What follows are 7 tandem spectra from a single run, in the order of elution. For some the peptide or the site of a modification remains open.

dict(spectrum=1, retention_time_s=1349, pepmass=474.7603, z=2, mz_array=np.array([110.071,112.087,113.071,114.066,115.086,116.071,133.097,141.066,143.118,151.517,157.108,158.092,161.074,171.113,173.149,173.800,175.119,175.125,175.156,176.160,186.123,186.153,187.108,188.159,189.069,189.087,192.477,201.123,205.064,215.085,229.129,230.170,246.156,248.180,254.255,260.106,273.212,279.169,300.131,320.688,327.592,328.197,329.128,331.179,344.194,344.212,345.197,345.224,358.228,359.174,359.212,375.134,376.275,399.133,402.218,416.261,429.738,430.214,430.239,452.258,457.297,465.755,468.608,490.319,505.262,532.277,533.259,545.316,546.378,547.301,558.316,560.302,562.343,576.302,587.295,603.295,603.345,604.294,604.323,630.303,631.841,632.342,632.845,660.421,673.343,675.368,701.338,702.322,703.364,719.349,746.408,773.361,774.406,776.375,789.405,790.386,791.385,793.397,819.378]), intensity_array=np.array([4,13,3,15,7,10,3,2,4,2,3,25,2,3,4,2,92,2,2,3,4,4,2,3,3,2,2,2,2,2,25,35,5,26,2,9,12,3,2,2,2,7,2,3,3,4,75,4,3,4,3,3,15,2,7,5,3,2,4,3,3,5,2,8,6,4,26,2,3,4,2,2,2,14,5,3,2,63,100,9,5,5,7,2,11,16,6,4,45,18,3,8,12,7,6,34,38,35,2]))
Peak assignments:
  175.119 y1
  246.156 y2
  345.224 y3
  416.261 y4
  547.301 y5
  604.323 y6
  345.197 b1
  402.218 b2
  533.259 b3
  604.294 b4
  703.364 b5
  774.406 b6
  157.108 y1-H2O
  158.092 y1-NH3
  229.129 y2-NH3
  328.197 y3-NH3
  587.295 y6-NH3
  505.262 a3
  576.302 a4
  675.368 a5
  746.408 a6
  465.755 precursor-H2O++
  143.118 AV-CO internal
  161.074 GM-CO internal
  171.113 AV internal
  189.069 GM internal
  260.106 GMA internal
  359.174 GMAV internal
  112.087 imm R-NH3
  230.170 whole tag
Proposed peptide: (+229.16)-N(+0.98)GMAVAR - confident
Protein match: Cystathionine gamma-lyase (Cth, Q8VCN5) | Taxon: Mus musculus

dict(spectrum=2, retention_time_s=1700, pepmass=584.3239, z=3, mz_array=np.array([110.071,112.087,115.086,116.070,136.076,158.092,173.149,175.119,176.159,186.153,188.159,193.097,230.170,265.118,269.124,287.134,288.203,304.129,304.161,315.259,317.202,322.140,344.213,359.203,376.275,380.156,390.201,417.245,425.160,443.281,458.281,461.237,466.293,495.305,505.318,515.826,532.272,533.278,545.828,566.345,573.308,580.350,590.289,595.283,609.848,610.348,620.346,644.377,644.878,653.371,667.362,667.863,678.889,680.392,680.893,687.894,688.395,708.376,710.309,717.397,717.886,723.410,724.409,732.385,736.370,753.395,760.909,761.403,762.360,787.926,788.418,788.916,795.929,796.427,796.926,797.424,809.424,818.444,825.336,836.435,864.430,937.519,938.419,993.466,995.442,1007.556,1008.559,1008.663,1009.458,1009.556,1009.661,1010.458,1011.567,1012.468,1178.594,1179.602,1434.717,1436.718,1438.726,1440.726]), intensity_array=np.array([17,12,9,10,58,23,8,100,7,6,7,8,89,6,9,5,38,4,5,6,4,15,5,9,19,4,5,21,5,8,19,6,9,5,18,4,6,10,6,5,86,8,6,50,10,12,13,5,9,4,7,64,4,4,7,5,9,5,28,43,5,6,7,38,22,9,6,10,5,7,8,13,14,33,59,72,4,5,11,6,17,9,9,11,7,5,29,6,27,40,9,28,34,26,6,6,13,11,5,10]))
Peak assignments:
  175.119 y1
  288.203 y2
  417.245 y3
  532.272 y4
  762.360 y6
  609.848 y8++
  717.886 y10++
  317.202 b1
  533.278 b3
  495.305 b5++
  545.828 b6++
  610.348 b7++
  667.863 b8++
  732.385 b9++
  158.092 y1-NH3
  112.087 imm R-NH3
  230.170 whole tag
Proposed peptide: (+229.16)-SSEVK(+229.16)TEDELR - confident
Protein match: Methylglutaconyl-CoA hydratase, mitochondrial (Auh, Q9JLZ3) | Taxon: Mus musculus

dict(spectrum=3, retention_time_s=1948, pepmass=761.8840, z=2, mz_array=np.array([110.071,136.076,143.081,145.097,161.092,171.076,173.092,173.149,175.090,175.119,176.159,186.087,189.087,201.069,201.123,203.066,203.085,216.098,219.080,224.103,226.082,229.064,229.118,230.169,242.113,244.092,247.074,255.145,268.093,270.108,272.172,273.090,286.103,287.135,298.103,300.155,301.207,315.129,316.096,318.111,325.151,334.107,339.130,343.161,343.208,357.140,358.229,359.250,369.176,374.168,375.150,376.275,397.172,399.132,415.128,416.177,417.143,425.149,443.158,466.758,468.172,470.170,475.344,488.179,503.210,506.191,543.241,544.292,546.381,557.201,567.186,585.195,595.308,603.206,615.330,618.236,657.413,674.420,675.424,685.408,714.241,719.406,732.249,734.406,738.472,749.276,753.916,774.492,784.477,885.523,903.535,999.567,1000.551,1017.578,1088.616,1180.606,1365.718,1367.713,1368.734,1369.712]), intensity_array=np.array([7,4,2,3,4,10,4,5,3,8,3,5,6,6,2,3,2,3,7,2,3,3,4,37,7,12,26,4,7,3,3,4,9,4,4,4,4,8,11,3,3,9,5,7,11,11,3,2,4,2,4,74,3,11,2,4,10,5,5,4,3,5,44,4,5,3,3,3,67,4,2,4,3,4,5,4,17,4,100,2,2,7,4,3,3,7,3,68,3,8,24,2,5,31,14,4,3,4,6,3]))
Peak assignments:
  376.275 y1
  475.344 y2
  546.381 y3
  675.424 y4
  774.492 y5
  903.535 y6
  1017.578 y7
  1088.616 y8
  247.074 b2
  334.107 b3
  506.191 b5
  749.276 b7
  359.250 y1-NH3
  657.413 y4-H2O
  885.523 y6-H2O
  999.567 y7-H2O
  1000.551 y7-NH3
  229.064 b2-H2O
  316.096 b3-H2O
  417.143 b4-H2O
  488.179 b5-H2O
  603.206 b6-NH3
  732.249 b7-NH3
  219.080 a2
  145.097 TA-CO internal
  161.092 ST-CO internal
  171.076 ST-H2O internal
  173.092 TA internal
  186.087 AN internal
  189.087 ST internal
  201.123 EV-CO internal
  203.066 DS internal
  216.098 NE-CO internal
  226.082 NE-H2O internal
  229.118 EV internal
  244.092 NE internal
  287.135 TAN internal
  300.155 VEA internal
  315.129 ANE internal
  325.151 NEV-H2O internal
  343.161 NEV internal
  374.168 STAN internal
  375.150 DSTA internal
  416.177 TANE internal
  230.169 whole tag
Proposed peptide: MDSTANEVEAVK(+229.16) - confident
Protein match: Protein disulfide-isomerase (P4hb, P09103) | Taxon: Mus musculus

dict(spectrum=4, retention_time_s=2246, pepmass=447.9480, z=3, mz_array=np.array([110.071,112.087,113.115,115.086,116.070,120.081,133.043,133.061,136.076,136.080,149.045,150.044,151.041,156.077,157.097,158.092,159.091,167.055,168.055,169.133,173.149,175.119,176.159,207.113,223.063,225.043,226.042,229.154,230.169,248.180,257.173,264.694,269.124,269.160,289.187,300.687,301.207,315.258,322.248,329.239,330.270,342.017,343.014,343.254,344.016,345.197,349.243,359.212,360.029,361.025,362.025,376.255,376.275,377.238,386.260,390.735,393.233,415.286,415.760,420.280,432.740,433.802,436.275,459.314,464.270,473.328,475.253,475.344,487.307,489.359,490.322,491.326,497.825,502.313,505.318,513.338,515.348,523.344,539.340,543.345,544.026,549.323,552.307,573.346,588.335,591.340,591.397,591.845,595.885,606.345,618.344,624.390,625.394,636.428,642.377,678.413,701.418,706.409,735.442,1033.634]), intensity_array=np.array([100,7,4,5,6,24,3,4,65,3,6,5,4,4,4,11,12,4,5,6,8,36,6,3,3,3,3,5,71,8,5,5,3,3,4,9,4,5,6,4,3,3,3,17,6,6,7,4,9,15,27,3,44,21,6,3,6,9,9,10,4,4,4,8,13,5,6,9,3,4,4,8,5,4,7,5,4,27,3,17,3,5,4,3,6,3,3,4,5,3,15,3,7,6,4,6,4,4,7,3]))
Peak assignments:
  376.275 y1
  523.344 y2
  636.428 y3
  415.286 b2
  543.345 b3
  706.409 b4
  345.197 b4-NH3++
  330.270 a1
  515.348 a3
  678.413 a4
  120.081 imm F
  136.076 imm Y
  230.169 whole tag
Proposed peptide: K(+229.16)GQYIFK(+229.16) - possible

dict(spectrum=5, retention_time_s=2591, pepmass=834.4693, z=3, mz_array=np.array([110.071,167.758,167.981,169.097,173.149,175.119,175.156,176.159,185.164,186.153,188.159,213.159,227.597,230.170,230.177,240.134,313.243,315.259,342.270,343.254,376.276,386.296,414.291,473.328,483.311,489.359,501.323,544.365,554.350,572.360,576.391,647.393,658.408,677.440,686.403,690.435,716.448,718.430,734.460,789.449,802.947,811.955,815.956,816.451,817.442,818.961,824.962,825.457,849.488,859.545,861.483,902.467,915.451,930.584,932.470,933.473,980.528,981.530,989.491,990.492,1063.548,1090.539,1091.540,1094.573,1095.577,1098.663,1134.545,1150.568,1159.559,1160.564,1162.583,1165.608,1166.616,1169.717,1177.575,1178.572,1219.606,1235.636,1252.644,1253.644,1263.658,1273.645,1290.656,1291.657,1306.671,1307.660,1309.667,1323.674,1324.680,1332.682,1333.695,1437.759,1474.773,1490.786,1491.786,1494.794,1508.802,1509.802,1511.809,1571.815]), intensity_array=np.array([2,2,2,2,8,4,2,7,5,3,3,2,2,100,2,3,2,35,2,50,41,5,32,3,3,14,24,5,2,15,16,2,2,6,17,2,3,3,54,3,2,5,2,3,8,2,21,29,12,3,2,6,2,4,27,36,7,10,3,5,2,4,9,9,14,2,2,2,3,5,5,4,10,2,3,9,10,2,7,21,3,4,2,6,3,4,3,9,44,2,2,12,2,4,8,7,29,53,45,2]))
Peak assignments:
  175.119 y1
  902.467 y8
  1162.583 y10
  1219.606 y11
  1332.682 y12
  1474.773 y14
  1571.815 y15
  213.159 b2
  859.545 b6
  930.584 b7
  1098.663 b9
  1169.717 b10
  185.164 a2
  230.170 whole tag
  1333.695 y12 isotope
Proposed peptide: VISTTK(+229.16)APAAIGPYSQAVQVDR - possible

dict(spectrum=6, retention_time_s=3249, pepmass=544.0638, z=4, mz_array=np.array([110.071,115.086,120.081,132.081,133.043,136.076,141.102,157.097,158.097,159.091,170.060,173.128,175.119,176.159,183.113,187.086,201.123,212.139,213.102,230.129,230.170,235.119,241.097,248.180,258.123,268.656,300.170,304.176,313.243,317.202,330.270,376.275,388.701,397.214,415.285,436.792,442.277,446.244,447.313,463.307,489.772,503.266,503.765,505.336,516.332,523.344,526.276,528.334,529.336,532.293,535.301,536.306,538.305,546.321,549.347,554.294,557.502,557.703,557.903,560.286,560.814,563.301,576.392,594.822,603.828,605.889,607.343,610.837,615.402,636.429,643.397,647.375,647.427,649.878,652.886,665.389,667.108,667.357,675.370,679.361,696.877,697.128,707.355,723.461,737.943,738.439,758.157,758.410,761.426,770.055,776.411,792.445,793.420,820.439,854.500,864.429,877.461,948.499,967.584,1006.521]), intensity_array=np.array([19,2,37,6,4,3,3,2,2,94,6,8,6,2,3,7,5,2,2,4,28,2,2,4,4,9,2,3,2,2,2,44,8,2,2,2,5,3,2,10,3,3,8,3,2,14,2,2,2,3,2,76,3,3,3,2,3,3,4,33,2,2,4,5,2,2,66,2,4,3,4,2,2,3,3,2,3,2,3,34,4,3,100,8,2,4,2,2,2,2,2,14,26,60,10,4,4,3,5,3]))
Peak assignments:
  376.275 y1
  523.344 y2
  636.429 y3
  723.461 y4
  854.500 y5
  967.584 y6
  649.878 y9++
  201.123 b2
  535.301 b8++
  603.828 b9++
  505.336 y2-H2O
  183.113 b2-H2O
  594.822 b9-H2O++
  173.128 a2
  110.071 imm H
  120.081 imm F
  230.170 whole tag
Proposed peptide: VTMGK(+229.16)EPPHLMSIFK(+229.16) - probable
Protein match: Villin-1 (Vil1, Q62468) | Taxon: Mus musculus

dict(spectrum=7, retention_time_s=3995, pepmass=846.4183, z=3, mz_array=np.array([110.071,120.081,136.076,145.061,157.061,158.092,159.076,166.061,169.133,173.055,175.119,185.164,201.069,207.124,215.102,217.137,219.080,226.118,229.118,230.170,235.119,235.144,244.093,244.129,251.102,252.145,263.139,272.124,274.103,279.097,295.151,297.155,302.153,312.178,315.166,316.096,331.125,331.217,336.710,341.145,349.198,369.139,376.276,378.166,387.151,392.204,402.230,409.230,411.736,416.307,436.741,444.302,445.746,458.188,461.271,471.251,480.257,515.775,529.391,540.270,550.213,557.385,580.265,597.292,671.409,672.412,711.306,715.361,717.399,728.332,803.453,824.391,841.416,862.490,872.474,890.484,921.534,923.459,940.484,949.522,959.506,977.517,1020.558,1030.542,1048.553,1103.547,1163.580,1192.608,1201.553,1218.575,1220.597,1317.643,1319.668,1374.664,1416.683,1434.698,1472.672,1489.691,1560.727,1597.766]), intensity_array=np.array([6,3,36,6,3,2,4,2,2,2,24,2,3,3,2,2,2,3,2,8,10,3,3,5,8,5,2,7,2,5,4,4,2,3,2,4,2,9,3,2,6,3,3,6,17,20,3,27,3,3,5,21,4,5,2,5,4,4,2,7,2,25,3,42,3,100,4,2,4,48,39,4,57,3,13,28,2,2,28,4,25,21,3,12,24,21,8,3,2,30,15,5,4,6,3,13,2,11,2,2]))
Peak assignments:
  175.119 y1
  312.178 y2
  409.230 y3
  540.270 y4
  597.292 y5
  728.332 y6
  841.416 y7
  940.484 y8
  1103.547 y9
  1218.575 y10
  1317.643 y11
  1374.664 y12
  1489.691 y13
  1560.727 y14
  824.391 y15++
  331.217 b1
  444.302 b2
  557.385 b3
  672.412 b4
  803.453 b5
  890.484 b6
  977.517 b7
  1048.553 b8
  1163.580 b9
  1220.597 b10
  1319.668 b11
  1434.698 b12
  1597.766 b13
  158.092 y1-NH3
  295.151 y2-NH3
  392.204 y3-NH3
  580.265 y5-NH3
  711.306 y6-NH3
  923.459 y8-NH3
  1201.553 y10-NH3
  1472.672 y13-NH3
  872.474 b6-H2O
  959.506 b7-H2O
  1030.542 b8-H2O
  1416.683 b12-H2O
  416.307 a2
  529.391 a3
  862.490 a6
  949.522 a7
  1020.558 a8
  1192.608 a10
  145.061 N(+0.98)G-CO internal
  159.076 SA internal
  173.055 N(+0.98)G internal
  201.069 MS-H2O internal
  207.124 PH-CO internal
  215.102 VD internal
  219.080 MS internal
  229.118 ID internal
  235.119 PH internal
  235.144 YV-CO internal
  244.093 AN(+0.98)G internal
  251.102 DY-CO internal
  263.139 YV internal
  272.124 N(+0.98)GV internal
  274.103 SAN(+0.98) internal
  279.097 DY internal
  302.153 IMG internal
  331.125 SAN(+0.98)G internal
  378.166 VDY internal
  387.151 N(+0.98)GVD internal
  110.071 imm H
  136.076 imm Y
  230.170 whole tag
Proposed peptide: (+229.16)-TIIDMSSAN(+0.98)GVDYVIMGMPHR - confident
Protein match: 2-oxoglutarate dehydrogenase complex component E1 (Ogdh, Q60597) | Taxon: Mus musculus

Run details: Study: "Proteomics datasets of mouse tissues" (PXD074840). The origin of the sample is Mus musculus. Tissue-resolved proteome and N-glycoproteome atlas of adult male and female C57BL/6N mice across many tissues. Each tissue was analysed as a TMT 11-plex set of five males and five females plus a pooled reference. Protease: trypsin. Spectra were recorded on Orbitrap Exploris 240 using HCD fragmentation.